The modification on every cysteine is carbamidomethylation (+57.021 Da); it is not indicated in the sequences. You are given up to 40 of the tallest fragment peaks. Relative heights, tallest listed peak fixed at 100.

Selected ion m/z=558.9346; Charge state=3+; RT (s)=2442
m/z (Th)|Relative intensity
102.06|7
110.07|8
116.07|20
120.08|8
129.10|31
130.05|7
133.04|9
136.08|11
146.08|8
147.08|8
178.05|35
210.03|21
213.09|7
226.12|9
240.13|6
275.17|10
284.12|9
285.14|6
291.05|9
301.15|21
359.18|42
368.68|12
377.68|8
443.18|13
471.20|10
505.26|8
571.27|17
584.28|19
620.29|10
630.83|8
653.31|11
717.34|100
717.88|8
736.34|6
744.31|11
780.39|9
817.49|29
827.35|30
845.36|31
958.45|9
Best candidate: FHADICTLPDTEKQ
Confidence in the match: 0.99
Modifications: only the fixed ones | Elemental formula: C72H111N19O25S | Theoretical neutral mass: 1673.7719 Da | Mass error: +6.0 ppm | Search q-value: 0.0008 | Source protein: Albumin (ALB, P02769) | Protein positions: 532-545 | Organism: Bos taurus | Observed mass: 1673.782 Da
What each peak is:
y1: 147.08
y2: 275.17
y4: 505.26
y5: 620.29
y6: 717.34
y6²⁺: 359.18
b2: 285.14
b4: 471.20
b5: 584.28
b6: 744.31
b7: 845.36
b8: 958.45
y1-NH3: 130.05
b7-H2O: 827.35
internal-PD: 213.09
internal-PDTE: 443.18
internal-PDTEK: 571.27
Imm-E: 102.06
Imm-H: 110.07
Imm-F: 120.08
Imm-C(cam): 133.04

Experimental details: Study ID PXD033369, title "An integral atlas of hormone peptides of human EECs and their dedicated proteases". Derived from Homo sapiens. Experimental condition: genotype: wild type. Measurement was carried out with no protease digestion. Mass spectrometer: Orbitrap Exploris 480.